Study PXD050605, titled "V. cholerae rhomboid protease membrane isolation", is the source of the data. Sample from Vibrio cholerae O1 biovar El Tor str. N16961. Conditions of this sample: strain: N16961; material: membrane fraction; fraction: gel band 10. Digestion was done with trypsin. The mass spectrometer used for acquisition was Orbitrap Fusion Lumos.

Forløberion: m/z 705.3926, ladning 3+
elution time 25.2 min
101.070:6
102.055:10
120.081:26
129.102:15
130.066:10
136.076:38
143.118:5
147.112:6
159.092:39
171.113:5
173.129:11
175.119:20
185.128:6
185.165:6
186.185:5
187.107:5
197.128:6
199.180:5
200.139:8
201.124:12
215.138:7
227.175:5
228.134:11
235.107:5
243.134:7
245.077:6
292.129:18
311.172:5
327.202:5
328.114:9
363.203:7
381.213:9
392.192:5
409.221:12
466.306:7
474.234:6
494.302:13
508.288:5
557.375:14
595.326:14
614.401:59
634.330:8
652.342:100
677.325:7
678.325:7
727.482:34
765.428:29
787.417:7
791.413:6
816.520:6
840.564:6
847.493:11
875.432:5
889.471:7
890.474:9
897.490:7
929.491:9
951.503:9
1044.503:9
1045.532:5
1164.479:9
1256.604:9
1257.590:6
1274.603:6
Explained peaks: {"175.119": "y1", "557.375": "y5", "614.401": "y6", "727.482": "y7", "840.564": "y8", "929.491": "b8", "1044.503": "b9", "1274.603": "b11", "1256.604": "b11-H2O", "1257.590": "b11-NH3", "228.134": "internal LGG", "327.202": "internal LGGV", "101.070": "imm. Q", "102.055": "imm. E"}
Proposed sequence: KVQLNC[Carbamidomethyl]SVDETLLGGVIIR (90%)
Molecular formula: C91H160N26O29S
Calculated mass: 2113.1565 Da
Precursor error: -0.3 ppm
Intensity explained: 26%
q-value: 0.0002
Measured neutral mass: 2113.156 Da
Stretches of unproven order: K1-V8, E10-T11, G15-I18
Likely interfering peptide: AGYVSIDNNDDWLGSVYAR (3+, m/z 705.66): b3 292.129, y3 409.221, y4 508.288, y6 652.342, y7 765.428, y8 951.503, b11 1164.479